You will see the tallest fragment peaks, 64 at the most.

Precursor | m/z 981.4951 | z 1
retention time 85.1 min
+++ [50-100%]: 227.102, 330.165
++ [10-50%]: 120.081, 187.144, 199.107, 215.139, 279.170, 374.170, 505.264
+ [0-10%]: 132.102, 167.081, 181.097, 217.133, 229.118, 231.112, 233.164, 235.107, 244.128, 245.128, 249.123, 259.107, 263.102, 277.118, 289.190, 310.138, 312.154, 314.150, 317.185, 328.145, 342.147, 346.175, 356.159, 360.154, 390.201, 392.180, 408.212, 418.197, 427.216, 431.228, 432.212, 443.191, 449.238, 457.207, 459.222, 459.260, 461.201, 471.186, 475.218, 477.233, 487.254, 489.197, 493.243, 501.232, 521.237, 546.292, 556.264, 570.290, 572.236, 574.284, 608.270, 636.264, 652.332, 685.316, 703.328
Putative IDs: {"TIDFPEFL": 0.99}
Modifications: none | Elemental formula: C48H68N8O14 | Calculated monoisotopic mass: 980.4855 Da | Share of listed intensity explained: 86% | Bond coverage: 6 of 7 | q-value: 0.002 | Protein: Calmodulin-1 (CALM1, P0DP23) | Residues: 63-70 | Organism: Homo sapiens | Neutral mass: 980.488 Da
Identified fragments: 120.081 is imm. F, 132.102 is y1, 187.144 is a2, 199.107 is internal PE-28, 215.139 is b2, 217.133 is internal FP-28, 227.102 is internal PE, 229.118 is internal ID, 235.107 is internal DF-28, 245.128 is internal FP, 249.123 is internal EF-28, 259.107 is internal EF-18, 263.102 is internal DF, 277.118 is internal EF, 279.170 is y2, 330.165 is b3, 356.159 is internal FPE-18, 360.154 is internal DFP, 374.170 is internal FPE, 390.201 is y3-18, 408.212 is y3, 449.238 is a4, 459.222 is b4-18, 477.233 is b4, 487.254 is y4-18, 489.197 is internal DFPE, 505.264 is y4, 521.237 is internal FPEF, 546.292 is a5, 574.284 is b5, 652.332 is y5, 685.316 is b6-18, 703.328 is b6

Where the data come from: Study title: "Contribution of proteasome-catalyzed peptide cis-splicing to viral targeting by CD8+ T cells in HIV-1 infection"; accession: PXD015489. Biological source: Homo sapiens. Experimental condition: strain: C8166; material: T cell line cells; treatment: uninfected; extract: HLA class I-bound peptides (W6/32 immunoprecipitation). The workflow contained no protease digestion step. Measured on Orbitrap Fusion Lumos.